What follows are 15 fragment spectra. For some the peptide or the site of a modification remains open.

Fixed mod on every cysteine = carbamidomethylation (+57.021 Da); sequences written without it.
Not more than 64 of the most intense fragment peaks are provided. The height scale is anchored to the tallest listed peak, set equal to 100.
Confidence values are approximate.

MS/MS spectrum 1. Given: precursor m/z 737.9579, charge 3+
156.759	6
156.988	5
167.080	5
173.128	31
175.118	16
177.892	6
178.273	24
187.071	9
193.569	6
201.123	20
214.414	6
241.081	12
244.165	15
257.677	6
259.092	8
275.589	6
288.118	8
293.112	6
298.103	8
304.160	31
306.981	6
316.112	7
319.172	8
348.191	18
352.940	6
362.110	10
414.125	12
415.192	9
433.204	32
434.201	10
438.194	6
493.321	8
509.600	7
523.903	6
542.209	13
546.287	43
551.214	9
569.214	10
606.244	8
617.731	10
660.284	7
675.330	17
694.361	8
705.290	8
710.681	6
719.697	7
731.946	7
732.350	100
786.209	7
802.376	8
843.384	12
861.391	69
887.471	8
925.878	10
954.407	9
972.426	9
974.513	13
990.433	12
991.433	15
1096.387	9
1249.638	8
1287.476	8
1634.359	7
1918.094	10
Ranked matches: {"SLFYENS(+79.97)DDAEEGEIEER": "98%"}
Calculated mass: 2210.8529 Da
Mass error: -0.5 ppm
Share of listed intensity explained: 59%
Fragment assignments:
156.759	6	unknown
156.988	5	unknown
167.080	5	unknown
173.128	31	a(2)
175.118	16	y(1)
177.892	6	unknown
178.273	24	unknown
187.071	9	DA internal
193.569	6	unknown
201.123	20	b(2)
214.414	6	unknown
241.081	12	EE-H2O internal
244.165	15	unknown
257.677	6	unknown
259.092	8	EE internal
275.589	6	unknown
288.118	8	unknown
293.112	6	YE internal
298.103	8	DAE-H2O internal
304.160	31	y(2)
306.981	6	unknown
316.112	7	DAE internal
319.172	8	unknown
348.191	18	b(3)
352.940	6	unknown
362.110	10	unknown
414.125	12	unknown
415.192	9	y(3)-H2O
433.204	32	y(3)
434.201	10	y(3) isotope
438.194	6	unknown
493.321	8	unknown
509.600	7	unknown
523.903	6	unknown
542.209	13	unknown
546.287	43	y(4)
551.214	9	unknown
569.214	10	unknown
606.244	8	unknown
617.731	10	unknown
660.284	7	unknown
675.330	17	y(5)
694.361	8	unknown
705.290	8	parent-H3PO4+++
710.681	6	unknown
719.697	7	unknown
731.946	7	parent-H2O+++
732.350	100	y(6)
786.209	7	unknown
802.376	8	unknown
843.384	12	y(7)-H2O
861.391	69	y(7)
887.471	8	unknown
925.878	10	unknown
954.407	9	unknown
972.426	9	y(8)-H2O
974.513	13	unknown
990.433	12	y(8)
991.433	15	unknown
1096.387	9	unknown
1249.638	8	unknown
1287.476	8	unknown
1634.359	7	unknown
1918.094	10	unknown

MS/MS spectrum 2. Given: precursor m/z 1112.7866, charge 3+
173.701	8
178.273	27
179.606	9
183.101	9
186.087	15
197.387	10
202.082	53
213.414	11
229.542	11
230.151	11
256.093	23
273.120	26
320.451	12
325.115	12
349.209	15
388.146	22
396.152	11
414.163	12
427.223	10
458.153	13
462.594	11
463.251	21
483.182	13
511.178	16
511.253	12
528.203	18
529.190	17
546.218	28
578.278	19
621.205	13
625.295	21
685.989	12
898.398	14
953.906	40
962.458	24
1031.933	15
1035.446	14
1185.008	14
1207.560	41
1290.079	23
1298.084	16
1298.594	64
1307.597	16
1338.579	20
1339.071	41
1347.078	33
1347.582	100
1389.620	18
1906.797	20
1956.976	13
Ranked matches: unknown

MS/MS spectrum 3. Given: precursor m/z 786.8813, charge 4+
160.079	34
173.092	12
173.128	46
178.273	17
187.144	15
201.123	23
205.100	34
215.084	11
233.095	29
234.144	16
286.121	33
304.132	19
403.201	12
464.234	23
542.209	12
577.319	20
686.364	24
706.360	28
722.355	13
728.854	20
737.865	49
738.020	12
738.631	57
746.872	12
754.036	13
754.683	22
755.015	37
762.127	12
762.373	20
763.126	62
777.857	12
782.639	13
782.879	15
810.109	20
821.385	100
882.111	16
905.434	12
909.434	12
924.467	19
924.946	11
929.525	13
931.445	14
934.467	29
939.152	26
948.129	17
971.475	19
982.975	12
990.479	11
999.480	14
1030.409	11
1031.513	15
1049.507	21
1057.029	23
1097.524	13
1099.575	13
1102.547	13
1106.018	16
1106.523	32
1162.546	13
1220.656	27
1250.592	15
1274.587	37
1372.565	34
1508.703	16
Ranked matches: unknown

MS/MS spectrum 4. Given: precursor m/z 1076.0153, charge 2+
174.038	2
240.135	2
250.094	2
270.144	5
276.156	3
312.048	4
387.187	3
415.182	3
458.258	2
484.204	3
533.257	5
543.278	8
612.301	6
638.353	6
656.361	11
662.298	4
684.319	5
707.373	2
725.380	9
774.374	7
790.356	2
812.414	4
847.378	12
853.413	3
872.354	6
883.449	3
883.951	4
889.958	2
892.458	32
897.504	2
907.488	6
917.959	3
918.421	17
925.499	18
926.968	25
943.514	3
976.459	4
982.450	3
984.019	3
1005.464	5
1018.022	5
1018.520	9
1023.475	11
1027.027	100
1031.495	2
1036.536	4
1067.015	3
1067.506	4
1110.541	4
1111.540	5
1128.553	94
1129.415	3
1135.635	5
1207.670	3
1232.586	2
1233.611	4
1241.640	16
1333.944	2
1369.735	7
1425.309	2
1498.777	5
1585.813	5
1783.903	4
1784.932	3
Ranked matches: {"SLS(+79.97)PTSEKIPIAGQEQEEK": "95%"}
Calculated mass: 2150.0144 Da
Mass error: +0.8 ppm
Share of listed intensity explained: 80%
Fragment assignments:
174.038	2	unknown
240.135	2	unknown
250.094	2	unknown
270.144	5	b(3)-H3PO4
276.156	3	y(2)
312.048	4	unknown
387.187	3	y(3)-H2O
415.182	3	PTSE internal
458.258	2	SEKI internal
484.204	3	unknown
533.257	5	y(4)
543.278	8	PTSEK internal
612.301	6	unknown
638.353	6	unknown
656.361	11	PTSEKI internal
662.298	4	y(5)
684.319	5	b(7)-H3PO4
707.373	2	unknown
725.380	9	unknown
774.374	7	unknown
790.356	2	y(6)
812.414	4	b(8)-H3PO4
847.378	12	y(7)
853.413	3	unknown
872.354	6	unknown
883.449	3	y(16)-H2O++
883.951	4	y(16)-NH3++
889.958	2	unknown
892.458	32	y(16)++
897.504	2	unknown
907.488	6	unknown
917.959	3	unknown
918.421	17	y(8)
925.499	18	b(9)-H3PO4
926.968	25	y(17)-H3PO4++
943.514	3	unknown
976.459	4	unknown
982.450	3	unknown
984.019	3	unknown
1005.464	5	b(9)-H2O
1018.022	5	unknown
1018.520	9	unknown
1023.475	11	b(9)
1027.027	100	parent-H3PO4++
1031.495	2	y(9)
1036.536	4	unknown
1067.015	3	parent-H2O++
1067.506	4	parent-NH3++
1110.541	4	y(10)-H2O
1111.540	5	y(10)-H2O isotope
1128.553	94	y(10)
1129.415	3	unknown
1135.635	5	b(11)-H3PO4
1207.670	3	unknown
1232.586	2	unknown
1233.611	4	b(11)
1241.640	16	y(11)
1333.944	2	unknown
1369.735	7	y(12)
1425.309	2	unknown
1498.777	5	y(13)
1585.813	5	y(14)
1783.903	4	y(16)
1784.932	3	y(16) isotope

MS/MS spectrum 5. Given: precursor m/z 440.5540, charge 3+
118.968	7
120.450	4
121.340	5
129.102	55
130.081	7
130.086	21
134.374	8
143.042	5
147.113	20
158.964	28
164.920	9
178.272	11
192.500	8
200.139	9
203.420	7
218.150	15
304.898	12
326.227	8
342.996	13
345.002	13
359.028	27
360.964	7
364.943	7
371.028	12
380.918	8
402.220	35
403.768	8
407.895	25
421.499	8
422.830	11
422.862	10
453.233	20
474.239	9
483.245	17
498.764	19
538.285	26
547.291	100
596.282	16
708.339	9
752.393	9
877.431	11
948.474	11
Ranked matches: {"KPTESRHS(+79.97)VAK": "45%", "KPTES(+79.97)RHSVAK": "35%", "KPT(+79.97)ESRHSVAK": "15%"}
Same sequence; the site is what is uncertain.
Fragment assignments under the best match:
118.968	7	unknown
120.450	4	unknown
121.340	5	unknown
129.102	55	y(1)-H2O
130.081	7	unknown
130.086	21	y(1)-NH3
134.374	8	unknown
143.042	5	unknown
147.113	20	y(1)
158.964	28	unknown
164.920	9	unknown
178.272	11	unknown
192.500	8	unknown
200.139	9	y(2)-H2O
203.420	7	unknown
218.150	15	y(2)
304.898	12	unknown
326.227	8	unknown
342.996	13	unknown
345.002	13	unknown
359.028	27	unknown
360.964	7	unknown
364.943	7	unknown
371.028	12	unknown
380.918	8	unknown
402.220	35	unknown
403.768	8	unknown
407.895	25	parent-H3PO4+++
421.499	8	unknown
422.830	11	unknown
422.862	10	unknown
453.233	20	b(8)-H3PO4++
474.239	9	unknown
483.245	17	unknown
498.764	19	y(9)-H3PO4++
538.285	26	b(10)-H3PO4++
547.291	100	y(10)-H3PO4++
596.282	16	y(10)++
708.339	9	PTESRH internal
752.393	9	unknown
877.431	11	unknown
948.474	11	unknown

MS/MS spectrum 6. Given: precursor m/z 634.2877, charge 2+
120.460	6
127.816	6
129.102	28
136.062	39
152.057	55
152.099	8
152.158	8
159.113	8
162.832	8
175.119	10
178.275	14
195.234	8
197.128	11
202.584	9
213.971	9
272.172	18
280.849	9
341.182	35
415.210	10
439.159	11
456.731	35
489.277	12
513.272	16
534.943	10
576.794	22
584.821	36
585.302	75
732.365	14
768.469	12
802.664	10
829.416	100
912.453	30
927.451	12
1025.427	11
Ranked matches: {"SGLT(+79.97)PNESNIR": "99%"}
Calculated mass: 1266.5605 Da
Mass error: +0.2 ppm
Share of listed intensity explained: 49%
Fragment assignments:
120.460	6	unknown
127.816	6	unknown
129.102	28	unknown
136.062	39	unknown
152.057	55	unknown
152.099	8	unknown
152.158	8	unknown
159.113	8	unknown
162.832	8	unknown
175.119	10	y(1)
178.275	14	unknown
195.234	8	unknown
197.128	11	unknown
202.584	9	unknown
213.971	9	unknown
272.172	18	unknown
280.849	9	unknown
341.182	35	b(4)-H3PO4
415.210	10	y(7)++
439.159	11	b(4)
456.731	35	y(8)-H3PO4++
489.277	12	y(4)
513.272	16	y(9)-H3PO4++
534.943	10	unknown
576.794	22	unknown
584.821	36	unknown
585.302	75	parent-H3PO4++
732.365	14	y(6)
768.469	12	unknown
802.664	10	unknown
829.416	100	y(7)
912.453	30	y(8)-H3PO4
927.451	12	unknown
1025.427	11	unknown

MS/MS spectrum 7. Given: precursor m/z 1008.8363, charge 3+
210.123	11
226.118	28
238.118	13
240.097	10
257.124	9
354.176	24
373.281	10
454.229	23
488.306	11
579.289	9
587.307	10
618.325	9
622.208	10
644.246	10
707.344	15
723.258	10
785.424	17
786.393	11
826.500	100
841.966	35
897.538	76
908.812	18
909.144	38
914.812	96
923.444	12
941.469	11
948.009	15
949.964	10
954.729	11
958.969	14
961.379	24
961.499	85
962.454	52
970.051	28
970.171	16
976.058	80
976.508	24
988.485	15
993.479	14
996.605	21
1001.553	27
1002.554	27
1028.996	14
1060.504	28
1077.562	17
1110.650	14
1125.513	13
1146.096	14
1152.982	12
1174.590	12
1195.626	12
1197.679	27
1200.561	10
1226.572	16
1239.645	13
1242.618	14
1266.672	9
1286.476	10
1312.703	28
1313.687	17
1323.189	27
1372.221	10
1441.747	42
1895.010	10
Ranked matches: {"T(+79.97)TPPASVHSATPDIKEDSNVAPQLDLLK": "55%", "TT(+79.97)PPASVHSATPDIKEDSNVAPQLDLLK": "40%"}
Same sequence; the site is what is uncertain.
Fragment assignments under the best match:
210.123	11	unknown
226.118	28	unknown
238.118	13	unknown
240.097	10	unknown
257.124	9	unknown
354.176	24	unknown
373.281	10	y(3)
454.229	23	PQLD internal
488.306	11	y(4)
579.289	9	PASVHS internal
587.307	10	unknown
618.325	9	unknown
622.208	10	unknown
644.246	10	unknown
707.344	15	unknown
723.258	10	unknown
785.424	17	y(14)++
786.393	11	unknown
826.500	100	y(7)
841.966	35	y(15)++
897.538	76	y(8)
908.812	18	unknown
909.144	38	unknown
914.812	96	y(26)+++
923.444	12	unknown
941.469	11	unknown
948.009	15	y(17)++
949.964	10	unknown
954.729	11	unknown
958.969	14	unknown
961.379	24	unknown
961.499	85	unknown
962.454	52	unknown
970.051	28	unknown
970.171	16	unknown
976.058	80	unknown
976.508	24	unknown
988.485	15	unknown
993.479	14	unknown
996.605	21	y(9)
1001.553	27	unknown
1002.554	27	unknown
1028.996	14	unknown
1060.504	28	unknown
1077.562	17	y(20)++
1110.650	14	y(10)
1125.513	13	unknown
1146.096	14	y(21)++
1152.982	12	unknown
1174.590	12	unknown
1195.626	12	y(22)++
1197.679	27	y(11)
1200.561	10	unknown
1226.572	16	unknown
1239.645	13	unknown
1242.618	14	unknown
1266.672	9	unknown
1286.476	10	unknown
1312.703	28	y(12)
1313.687	17	y(12) isotope
1323.189	27	y(25)++
1372.221	10	unknown
1441.747	42	y(13)
1895.010	10	y(17)

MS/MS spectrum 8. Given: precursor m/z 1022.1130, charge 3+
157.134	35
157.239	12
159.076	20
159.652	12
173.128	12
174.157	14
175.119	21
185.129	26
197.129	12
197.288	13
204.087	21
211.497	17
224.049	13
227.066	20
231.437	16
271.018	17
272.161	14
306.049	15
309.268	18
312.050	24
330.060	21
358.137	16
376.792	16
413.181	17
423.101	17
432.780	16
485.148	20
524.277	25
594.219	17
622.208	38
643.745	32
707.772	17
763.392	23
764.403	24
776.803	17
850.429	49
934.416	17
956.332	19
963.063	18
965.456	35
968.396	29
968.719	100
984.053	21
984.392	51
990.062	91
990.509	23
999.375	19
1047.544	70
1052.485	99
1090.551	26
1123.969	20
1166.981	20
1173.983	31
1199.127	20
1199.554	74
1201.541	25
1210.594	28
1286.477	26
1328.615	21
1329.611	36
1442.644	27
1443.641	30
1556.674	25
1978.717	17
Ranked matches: unidentified

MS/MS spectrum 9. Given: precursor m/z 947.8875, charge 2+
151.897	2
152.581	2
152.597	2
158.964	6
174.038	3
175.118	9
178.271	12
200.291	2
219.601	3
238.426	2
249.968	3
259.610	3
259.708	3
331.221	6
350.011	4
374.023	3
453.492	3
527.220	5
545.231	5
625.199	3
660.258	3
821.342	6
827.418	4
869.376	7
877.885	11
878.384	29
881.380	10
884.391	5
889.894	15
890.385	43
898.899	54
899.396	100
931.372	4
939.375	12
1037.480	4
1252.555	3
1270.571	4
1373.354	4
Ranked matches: none found

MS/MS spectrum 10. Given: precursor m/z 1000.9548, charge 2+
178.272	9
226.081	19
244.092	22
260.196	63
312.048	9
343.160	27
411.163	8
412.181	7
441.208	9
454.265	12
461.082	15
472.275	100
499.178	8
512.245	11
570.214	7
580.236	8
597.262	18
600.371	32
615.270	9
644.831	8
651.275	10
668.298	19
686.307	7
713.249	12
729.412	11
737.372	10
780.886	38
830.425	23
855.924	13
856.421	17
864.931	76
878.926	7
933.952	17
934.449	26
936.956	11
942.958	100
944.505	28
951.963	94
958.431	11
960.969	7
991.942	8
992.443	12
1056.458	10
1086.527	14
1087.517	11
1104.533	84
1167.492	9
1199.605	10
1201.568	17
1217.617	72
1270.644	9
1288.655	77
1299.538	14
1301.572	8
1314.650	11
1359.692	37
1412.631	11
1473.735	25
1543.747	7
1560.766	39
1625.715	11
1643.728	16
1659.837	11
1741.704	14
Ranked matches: {"SSS(+79.97)VSNAALCNTEKPDLK": "55%", "SS(+79.97)SVSNAALCNTEKPDLK": "25%", "S(+79.97)SSVSNAALCNTEKPDLK": "20%"}
Same sequence; the site is what is uncertain.
Fragment assignments under the best match:
178.272	9	unknown
226.081	19	unknown
244.092	22	b(3)-H3PO4
260.196	63	y(2)
312.048	9	unknown
343.160	27	b(4)-H3PO4
411.163	8	unknown
412.181	7	unknown
441.208	9	unknown
454.265	12	y(4)-H2O
461.082	15	unknown
472.275	100	y(4)
499.178	8	unknown
512.245	11	unknown
570.214	7	unknown
580.236	8	unknown
597.262	18	unknown
600.371	32	y(5)
615.270	9	b(7)-H3PO4
644.831	8	y(11)++
651.275	10	unknown
668.298	19	unknown
686.307	7	b(8)-H3PO4
713.249	12	b(7)
729.412	11	y(6)
737.372	10	y(13)++
780.886	38	y(14)++
830.425	23	y(15)++
855.924	13	unknown
856.421	17	unknown
864.931	76	y(16)-H3PO4++
878.926	7	unknown
933.952	17	unknown
934.449	26	unknown
936.956	11	unknown
942.958	100	unknown
944.505	28	y(8)
951.963	94	parent-H3PO4++
958.431	11	unknown
960.969	7	unknown
991.942	8	parent-H2O++
992.443	12	parent-NH3++
1056.458	10	unknown
1086.527	14	y(9)-H2O
1087.517	11	y(9)-NH3
1104.533	84	y(9)
1167.492	9	unknown
1199.605	10	y(10)-H2O
1201.568	17	unknown
1217.617	72	y(10)
1270.644	9	y(11)-H2O
1288.655	77	y(11)
1299.538	14	unknown
1301.572	8	unknown
1314.650	11	unknown
1359.692	37	y(12)
1412.631	11	unknown
1473.735	25	y(13)
1543.747	7	y(14)-NH3
1560.766	39	y(14)
1625.715	11	unknown
1643.728	16	b(16)-H3PO4
1659.837	11	y(15)
1741.704	14	b(16)

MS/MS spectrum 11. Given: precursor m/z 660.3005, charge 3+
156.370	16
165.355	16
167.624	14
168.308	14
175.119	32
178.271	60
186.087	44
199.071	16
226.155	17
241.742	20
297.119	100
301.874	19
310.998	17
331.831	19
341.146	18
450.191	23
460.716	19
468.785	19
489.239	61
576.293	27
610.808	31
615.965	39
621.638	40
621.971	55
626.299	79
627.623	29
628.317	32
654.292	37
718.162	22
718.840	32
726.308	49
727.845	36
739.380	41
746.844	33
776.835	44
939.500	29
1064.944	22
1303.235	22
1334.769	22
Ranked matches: {"QGQITDST(+79.97)ESLIHGGAER": "55%", "QGQITDS(+79.97)TESLIHGGAER": "20%", "QGQITDSTES(+79.97)LIHGGAER": "20%"}
Same sequence; the site is what is uncertain.
Fragment assignments under the best match:
156.370	16	unknown
165.355	16	unknown
167.624	14	unknown
168.308	14	unknown
175.119	32	y(1)
178.271	60	unknown
186.087	44	b(2)
199.071	16	unknown
226.155	17	unknown
241.742	20	unknown
297.119	100	b(3)-NH3
301.874	19	unknown
310.998	17	unknown
331.831	19	unknown
341.146	18	unknown
450.191	23	unknown
460.716	19	unknown
468.785	19	unknown
489.239	61	y(5)
576.293	27	y(11)-H3PO4++
610.808	31	unknown
615.965	39	unknown
621.638	40	unknown
621.971	55	unknown
626.299	79	y(6)
627.623	29	unknown
628.317	32	unknown
654.292	37	parent-H2O+++
718.162	22	unknown
718.840	32	unknown
726.308	49	y(13)++
727.845	36	y(14)-H3PO4++
739.380	41	y(7)
746.844	33	unknown
776.835	44	y(14)++
939.500	29	y(9)
1064.944	22	unknown
1303.235	22	unknown
1334.769	22	unknown

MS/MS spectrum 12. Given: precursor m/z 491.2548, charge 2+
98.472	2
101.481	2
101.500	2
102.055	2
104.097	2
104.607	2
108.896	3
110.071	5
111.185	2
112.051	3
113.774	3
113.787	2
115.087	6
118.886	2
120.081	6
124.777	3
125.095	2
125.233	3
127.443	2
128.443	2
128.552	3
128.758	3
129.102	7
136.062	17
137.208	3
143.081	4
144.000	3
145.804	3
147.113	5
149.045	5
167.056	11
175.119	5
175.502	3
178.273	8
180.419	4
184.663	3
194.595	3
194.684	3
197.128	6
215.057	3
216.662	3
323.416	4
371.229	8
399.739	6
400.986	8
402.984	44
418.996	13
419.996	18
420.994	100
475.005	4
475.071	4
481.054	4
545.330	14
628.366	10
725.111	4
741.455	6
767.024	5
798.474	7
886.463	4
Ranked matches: no peptide assigned

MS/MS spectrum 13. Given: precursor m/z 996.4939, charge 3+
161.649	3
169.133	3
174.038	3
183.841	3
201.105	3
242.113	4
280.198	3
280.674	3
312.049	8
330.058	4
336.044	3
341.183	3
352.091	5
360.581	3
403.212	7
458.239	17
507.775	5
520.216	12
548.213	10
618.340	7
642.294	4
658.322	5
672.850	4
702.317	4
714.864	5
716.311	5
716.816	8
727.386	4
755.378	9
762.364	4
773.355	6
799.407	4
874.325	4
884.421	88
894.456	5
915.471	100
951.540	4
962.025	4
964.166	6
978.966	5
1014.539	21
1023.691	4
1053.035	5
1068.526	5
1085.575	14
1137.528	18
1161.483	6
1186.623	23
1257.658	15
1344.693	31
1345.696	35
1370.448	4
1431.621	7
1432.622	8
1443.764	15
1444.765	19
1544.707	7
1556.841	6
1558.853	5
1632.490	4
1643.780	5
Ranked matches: {"RNEQNLEPSS(+79.97)PVLVSATAVPAESKPMR": "95%", "RNEQNLEPS(+79.97)SPVLVSATAVPAESKPMR": "5%"}
Same sequence; the site is what is uncertain.
Calculated mass: 2986.4583 Da
Mass error: +0.5 ppm
Share of listed intensity explained: 77%
Fragment assignments under the best match:
161.649	3	unknown
169.133	3	unknown
174.038	3	unknown
183.841	3	unknown
201.105	3	unknown
242.113	4	unknown
280.198	3	unknown
280.674	3	unknown
312.049	8	unknown
330.058	4	unknown
336.044	3	unknown
341.183	3	unknown
352.091	5	PSS(+79.97) internal
360.581	3	unknown
403.212	7	y(3)
458.239	17	y(8)++
507.775	5	y(9)++
520.216	12	unknown
548.213	10	PSS(+79.97)PV internal
618.340	7	y(5)
642.294	4	b(5)
658.322	5	unknown
672.850	4	y(13)++
702.317	4	unknown
714.864	5	unknown
716.311	5	b(12)++
716.816	8	b(12)++ isotope
727.386	4	a(6)
755.378	9	b(6)
762.364	4	unknown
773.355	6	unknown
799.407	4	unknown
874.325	4	unknown
884.421	88	b(7)
894.456	5	unknown
915.471	100	y(8)
951.540	4	unknown
962.025	4	unknown
964.166	6	unknown
978.966	5	unknown
1014.539	21	y(9)
1023.691	4	unknown
1053.035	5	unknown
1068.526	5	unknown
1085.575	14	y(10)
1137.528	18	b(10)-H3PO4
1161.483	6	unknown
1186.623	23	y(11)
1257.658	15	y(12)
1344.693	31	y(13)
1345.696	35	y(13) isotope
1370.448	4	unknown
1431.621	7	b(12)
1432.622	8	b(12) isotope
1443.764	15	y(14)
1444.765	19	y(14) isotope
1544.707	7	b(13)
1556.841	6	y(15)
1558.853	5	unknown
1632.490	4	unknown
1643.780	5	b(14)

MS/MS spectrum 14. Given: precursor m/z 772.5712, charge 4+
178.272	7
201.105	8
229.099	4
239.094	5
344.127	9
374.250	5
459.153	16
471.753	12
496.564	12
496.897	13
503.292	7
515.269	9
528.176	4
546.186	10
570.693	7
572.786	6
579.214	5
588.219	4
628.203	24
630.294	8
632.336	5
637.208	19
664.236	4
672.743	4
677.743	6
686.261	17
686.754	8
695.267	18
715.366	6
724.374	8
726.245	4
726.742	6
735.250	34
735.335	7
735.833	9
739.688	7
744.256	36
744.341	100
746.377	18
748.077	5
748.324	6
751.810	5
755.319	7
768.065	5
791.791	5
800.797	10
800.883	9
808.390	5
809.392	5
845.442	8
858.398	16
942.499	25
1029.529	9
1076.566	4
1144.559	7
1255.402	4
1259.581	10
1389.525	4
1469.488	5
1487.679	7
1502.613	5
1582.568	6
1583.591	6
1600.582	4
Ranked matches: {"ESVHNHS(+79.97)DGDDVDIPMDDSPVNEEARK": "60%", "ES(+79.97)VHNHSDGDDVDIPMDDSPVNEEARK": "40%"}
Same sequence; the site is what is uncertain.
Fragment assignments under the best match:
178.272	7	unknown
201.105	8	PM-CO internal
229.099	4	PM internal
239.094	5	unknown
344.127	9	PMD internal
374.250	5	y(3)
459.153	16	PMDD internal
471.753	12	y(8)++
496.564	12	y(13)+++
496.897	13	y(13)+++ isotope
503.292	7	y(4)
515.269	9	y(9)++
528.176	4	unknown
546.186	10	PMDDS internal
570.693	7	b(10)-H2O++
572.786	6	y(10)++
579.214	5	unknown
588.219	4	b(11)-H3PO4++
628.203	24	b(11)-H2O++
630.294	8	y(11)++
632.336	5	y(5)
637.208	19	b(11)++
664.236	4	unknown
672.743	4	unknown
677.743	6	b(12)-H2O++
686.261	17	unknown
686.754	8	unknown
695.267	18	b(13)-H3PO4++
715.366	6	unknown
724.374	8	unknown
726.245	4	unknown
726.742	6	unknown
735.250	34	b(13)-H2O++
735.335	7	y(13)-H2O++
735.833	9	y(13)-NH3++
739.688	7	unknown
744.256	36	b(13)++
744.341	100	y(13)++
746.377	18	y(6)
748.077	5	parent-H3PO4++++
748.324	6	parent-H3PO4++++ isotope
751.810	5	b(14)-H3PO4++
755.319	7	unknown
768.065	5	parent-H2O++++
791.791	5	b(14)-H2O++
800.797	10	b(14)++
800.883	9	y(14)++
808.390	5	unknown
809.392	5	unknown
845.442	8	y(7)
858.398	16	y(15)++
942.499	25	y(8)
1029.529	9	y(9)
1076.566	4	unknown
1144.559	7	y(10)
1255.402	4	b(11)-H2O
1259.581	10	y(11)
1389.525	4	b(13)-H3PO4
1469.488	5	b(13)-H2O
1487.679	7	y(13)
1502.613	5	b(14)-H3PO4
1582.568	6	b(14)-H2O
1583.591	6	b(14)-H2O isotope
1600.582	4	b(14)

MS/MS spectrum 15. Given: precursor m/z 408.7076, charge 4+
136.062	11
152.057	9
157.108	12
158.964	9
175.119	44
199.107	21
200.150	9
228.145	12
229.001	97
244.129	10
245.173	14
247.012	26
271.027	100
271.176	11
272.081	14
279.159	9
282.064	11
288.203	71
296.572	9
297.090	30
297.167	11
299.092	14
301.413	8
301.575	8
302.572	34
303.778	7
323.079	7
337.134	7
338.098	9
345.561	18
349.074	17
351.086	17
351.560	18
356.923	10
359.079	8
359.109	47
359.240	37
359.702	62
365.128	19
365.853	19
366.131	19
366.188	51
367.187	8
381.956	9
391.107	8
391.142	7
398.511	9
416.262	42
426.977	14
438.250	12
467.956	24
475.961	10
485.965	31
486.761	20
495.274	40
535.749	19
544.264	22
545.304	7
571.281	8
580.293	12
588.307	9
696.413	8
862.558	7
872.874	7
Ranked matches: no reliable match

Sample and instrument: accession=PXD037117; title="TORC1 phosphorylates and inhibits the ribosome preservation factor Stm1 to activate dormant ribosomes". Species listed for the study: Saccharomyces cerevisiae and Homo sapiens. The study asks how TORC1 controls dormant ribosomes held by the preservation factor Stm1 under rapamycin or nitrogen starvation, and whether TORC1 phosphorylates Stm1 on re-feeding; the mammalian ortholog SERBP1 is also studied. Instrument: Orbitrap Fusion Lumos.